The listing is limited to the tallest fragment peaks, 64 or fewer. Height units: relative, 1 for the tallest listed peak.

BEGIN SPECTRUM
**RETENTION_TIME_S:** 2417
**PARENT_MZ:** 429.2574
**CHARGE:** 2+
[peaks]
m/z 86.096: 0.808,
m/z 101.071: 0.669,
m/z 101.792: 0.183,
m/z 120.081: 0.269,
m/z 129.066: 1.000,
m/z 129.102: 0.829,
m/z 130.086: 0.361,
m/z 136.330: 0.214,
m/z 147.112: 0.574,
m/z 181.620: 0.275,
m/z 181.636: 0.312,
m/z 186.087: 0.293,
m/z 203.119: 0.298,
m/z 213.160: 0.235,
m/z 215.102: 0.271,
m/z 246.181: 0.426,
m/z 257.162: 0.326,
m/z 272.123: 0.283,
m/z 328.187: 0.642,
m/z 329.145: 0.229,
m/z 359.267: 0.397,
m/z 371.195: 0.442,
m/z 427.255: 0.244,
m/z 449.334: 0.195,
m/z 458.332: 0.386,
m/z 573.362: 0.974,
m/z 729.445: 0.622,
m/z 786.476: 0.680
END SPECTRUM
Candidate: AGGVDVLVK [0.99]
Modifications: none
Chemical formula: C38H68N10O12
Cleavages seen: 8 of 8
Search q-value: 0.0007
Fragment assignments: y1 +K 147.112, y2 +V 246.181, y3 +L 359.267, y4 +V 458.332, y5 +D 573.362, y7 +GV 729.445, y8 +G 786.476, b2 +AG 129.066, b3 +G 186.087, y1-H2O 129.102, y1-NH3 130.086, a2 101.071, VL internal 213.160, VD internal 215.102, GVD internal 272.123, DVL internal 328.187, GGVD internal 329.145, GVDV internal 371.195, VDVL internal 427.255, L/I immonium 86.096

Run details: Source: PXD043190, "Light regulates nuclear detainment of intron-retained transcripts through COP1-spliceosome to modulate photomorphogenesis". Taxon: Arabidopsis thaliana. Conditions of this sample: genotype: DCS2 overexpression (YFP tag); treatment: immunoprecipitation bait DCS2 (YFP tag). Digested with trypsin. Instrument: Orbitrap Fusion; fragmentation: HCD.